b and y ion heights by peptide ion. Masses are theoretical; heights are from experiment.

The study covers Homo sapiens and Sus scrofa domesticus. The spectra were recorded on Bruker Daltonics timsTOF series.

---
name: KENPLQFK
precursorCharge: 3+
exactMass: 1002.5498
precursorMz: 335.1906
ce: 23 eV
mz: [294.181,372.188,469.241,535.324,582.325,632.377]
intensity: [42,100,60,41,24,56]
assignment: ["y2","b3","b4","y4","b5","y5"]

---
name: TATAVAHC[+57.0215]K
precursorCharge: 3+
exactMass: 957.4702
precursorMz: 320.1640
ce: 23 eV
mz: [307.143,444.202,515.240,614.308,685.345]
intensity: [100,65,91,87,26]
assignment: ["y2","y3","y4","y5","y6"]

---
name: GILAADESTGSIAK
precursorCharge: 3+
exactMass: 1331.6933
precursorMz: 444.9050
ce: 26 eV
mz: [284.197,475.287,576.335,663.367,670.341,792.410,907.437,978.474]
intensity: [41,100,61,48,14,34,24,6]
assignment: ["b3","y5","y6","y7","b7","y8","y9","y10"]

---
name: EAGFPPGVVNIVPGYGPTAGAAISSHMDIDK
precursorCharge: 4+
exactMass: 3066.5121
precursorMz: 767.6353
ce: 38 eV
mz: [258.108,423.195,599.282,621.291,656.304,658.319,755.372,758.350,845.382,854.441,895.923,932.414,944.449,968.484,993.983,1045.498,1116.535,1332.178]
intensity: [77,59,73,44,65,81,52,95,86,90,100,72,87,31,64,53,60,43]
assignment: ["b3","y7^2","b6","y5","b7","y13^2","b8","y6","y7","b9","y18^2","y8","y19^2","b10","y20^2","y9","y10","y27^2"]

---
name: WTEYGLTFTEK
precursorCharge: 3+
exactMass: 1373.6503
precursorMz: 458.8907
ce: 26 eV
mz: [377.203,417.177,524.271,594.793,625.319,637.262,750.346,795.425,851.393]
intensity: [51,35,100,99,40,31,37,49,47]
assignment: ["y3","b3","y4","y10^2","y5","b5","b6","y7","b7"]

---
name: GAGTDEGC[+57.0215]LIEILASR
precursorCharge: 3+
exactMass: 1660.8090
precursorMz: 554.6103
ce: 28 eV
mz: [262.151,333.188,446.272,559.356,588.226,688.399,748.257,801.483,861.341,974.425,1103.467,1216.551]
intensity: [41,39,99,72,22,100,47,73,93,15,23,18]
assignment: ["y2","y3","y4","y5","b7","y6","b8","y7","b9","b10","b11","b12"]

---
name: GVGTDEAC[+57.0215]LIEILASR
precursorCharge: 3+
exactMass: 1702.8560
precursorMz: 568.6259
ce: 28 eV
mz: [315.166,333.188,430.193,446.272,537.802,559.356,630.273,688.399,790.304,801.483,903.388,914.567,1016.472,1145.514]
intensity: [38,63,34,88,59,38,30,100,40,37,38,29,67,31]
assignment: ["b4","y3","b5","y4","y9^2","y5","b7","y6","b8","y7","b9","y8","b10","b11"]

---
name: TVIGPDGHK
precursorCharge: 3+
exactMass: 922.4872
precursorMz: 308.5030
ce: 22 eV
mz: [277.140,284.172,305.651,314.207,341.193,371.229,456.220,553.273,610.294,723.378]
intensity: [23,15,23,25,30,28,29,19,100,31]
assignment: ["y5^2","y2","y6^2","b3","y3","b4","y4","y5","y6","y7"]

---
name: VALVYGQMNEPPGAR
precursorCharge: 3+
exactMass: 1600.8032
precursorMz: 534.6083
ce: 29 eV
mz: [284.197,303.178,383.265,400.230,497.283,603.350,626.326,731.409,740.369,862.449,871.409,1056.489,1219.552]
intensity: [77,61,70,88,100,60,77,67,59,76,65,50,60]
assignment: ["b3","y3","b4","y4","y5","b6","y6","b7","y7","b8","y8","y10","y11"]

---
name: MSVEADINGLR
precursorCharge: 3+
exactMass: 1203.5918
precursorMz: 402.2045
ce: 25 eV
mz: [345.224,447.191,459.267,518.228,572.352,633.255,687.378]
intensity: [42,46,100,47,34,30,37]
assignment: ["y3","b4","y4","b5","y5","b6","y6"]

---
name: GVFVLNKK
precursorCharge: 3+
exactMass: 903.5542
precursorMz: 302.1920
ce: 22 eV
mz: [275.208,301.205,304.166,389.251,502.335,601.403,630.361]
intensity: [19,29,24,30,100,56,25]
assignment: ["y2","y5^2","b3","y3","y4","y5","b6"]

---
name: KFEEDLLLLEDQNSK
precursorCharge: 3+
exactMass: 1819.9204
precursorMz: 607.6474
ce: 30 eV
mz: [405.213,438.229,473.746,476.246,591.273,720.316,762.367,833.400,875.451,988.535]
intensity: [77,69,100,64,66,64,39,98,54,24]
assignment: ["b3","b7^2","y8^2","y4","y5","y6","b6","y7","b7","b8"]